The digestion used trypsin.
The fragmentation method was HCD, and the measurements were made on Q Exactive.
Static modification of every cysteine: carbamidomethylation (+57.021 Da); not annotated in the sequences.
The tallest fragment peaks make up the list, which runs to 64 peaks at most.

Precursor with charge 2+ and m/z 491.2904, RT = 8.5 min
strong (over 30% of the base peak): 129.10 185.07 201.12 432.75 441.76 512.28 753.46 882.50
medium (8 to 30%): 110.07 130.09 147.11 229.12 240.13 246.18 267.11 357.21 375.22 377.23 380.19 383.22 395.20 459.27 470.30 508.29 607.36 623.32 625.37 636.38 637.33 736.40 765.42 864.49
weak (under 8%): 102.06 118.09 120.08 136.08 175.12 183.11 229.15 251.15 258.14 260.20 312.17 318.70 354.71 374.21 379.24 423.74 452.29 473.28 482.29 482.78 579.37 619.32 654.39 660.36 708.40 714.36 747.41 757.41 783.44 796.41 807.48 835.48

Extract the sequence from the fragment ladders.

Converting the precursor at m/z 491.2904 (2+) to neutral mass gives 980.566 Da.

In the y series, reading runs from the C-terminus and begins at water plus a proton (19.018):
y1 118.09: +99.07 = V
y2 246.18: +128.09 = K
y3 375.22: +129.04 = E
y4 512.28: +137.06 = H
y5 625.37: +113.09 = L/I
y6 753.46: +128.09 = K
y7 882.50: +129.04 = E
Going from the last y ion to the whole peptide (MH+): 99.07 = V

b ions read from the N-terminal end; the starting point is a proton (1.007):
b2 229.12: +228.11 = a gap that fits D + L/I, or E + V, or M + P (order open)
b3 357.21: +128.09 = K
b4 470.30: +113.09 = L/I
b5 607.36: +137.06 = H
b6 736.40: +129.04 = E
b7 864.49: +128.09 = K
Last b ion to MH+ minus water: 99.07 = V

The spectrum matches VEKIHEKV, whose calculated mass is 980.565 Da. These steps cannot tell L from I.

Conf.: 99%
Fragment ions:
mz,ion
118.09,y1 +V
246.18,y2 +K
375.22,y3 +E
512.28,y4 +H
625.37,y5 +I
753.46,y6 +K
377.23,y6(2+)
882.50,y7 +E
441.76,y7(2+)
229.12,b2 +VE
357.21,b3 +K
470.30,b4 +I
607.36,b5 +H
736.40,b6 +E
864.49,b7 +K
432.75,b7(2+)
229.15,y2-NH3
452.29,b4-H2O
423.74,b7-H2O(2+)
201.12,a2
708.40,a6
482.29,precursor-H2O(2+)
482.78,precursor-NH3(2+)
240.13,int(EK-H2O)
251.15,int(IH)
258.14,int(EK)
267.11,int(HE)
379.24,int(KIH)
380.19,int(IHE)
395.20,int(HEK)
508.29,int(EKIH)
102.06,E immonium
110.07,H immonium